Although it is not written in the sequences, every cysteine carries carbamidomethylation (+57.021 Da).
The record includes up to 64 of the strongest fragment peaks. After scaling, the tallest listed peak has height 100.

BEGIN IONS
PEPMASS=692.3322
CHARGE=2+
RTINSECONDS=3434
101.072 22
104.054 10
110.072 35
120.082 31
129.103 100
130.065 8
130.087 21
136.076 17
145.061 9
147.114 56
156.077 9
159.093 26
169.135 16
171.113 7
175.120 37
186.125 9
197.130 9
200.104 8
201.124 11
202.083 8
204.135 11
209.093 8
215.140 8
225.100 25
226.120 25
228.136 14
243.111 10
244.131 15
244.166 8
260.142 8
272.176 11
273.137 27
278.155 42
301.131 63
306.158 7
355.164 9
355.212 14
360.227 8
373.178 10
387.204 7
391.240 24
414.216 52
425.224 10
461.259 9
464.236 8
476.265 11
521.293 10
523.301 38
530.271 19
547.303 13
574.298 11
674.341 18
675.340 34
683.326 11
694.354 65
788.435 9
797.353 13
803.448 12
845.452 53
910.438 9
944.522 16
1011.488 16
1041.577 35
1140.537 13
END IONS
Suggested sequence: DKETINEEFMK, very high, 99%
Formula: C59H94N14O22S; Monoisotopic mass: 1382.6388 Da; Error: +8.0 ppm; Share of listed intensity explained: 30%; Bonds covered: 7 of 10; Source protein: Peroxisomal membrane protein PEX14 (PEX14, A0A1D8PSW1); Location: 146-156; Species: Candida albicans; Measured neutral mass: 1382.650 Da; Order not fixed by the main ion series: D1-K2, N6-E8
Marked peaks:
imm. M	104.054
imm. F	120.082
y1-H2O	129.103
y1-NH3	130.087
y1	147.114
b2-H2O	226.120
b2	244.131
y2	278.155
b3-H2O	355.164
b3	373.178
y3	425.224
precursor-H2O^2	683.326
y6	797.353
y7	910.438
y8	1011.488
y9	1140.537

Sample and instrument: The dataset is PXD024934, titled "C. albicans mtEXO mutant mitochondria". The sample analysed here came from Candida albicans. The study examines how loss of the main mitochondrial RNA-degrading complex (mtEXO) changes the mitochondrial proteome of Candida albicans. Proteins from mitochondria isolated from mutant and control strains were compared by LC-MS/MS. Sample details: material: isolated mitochondria; extract: FASP trypsin digest. Digestion enzyme: trypsin. The spectra come from LTQ Orbitrap Elite, and fragmentation was by HCD.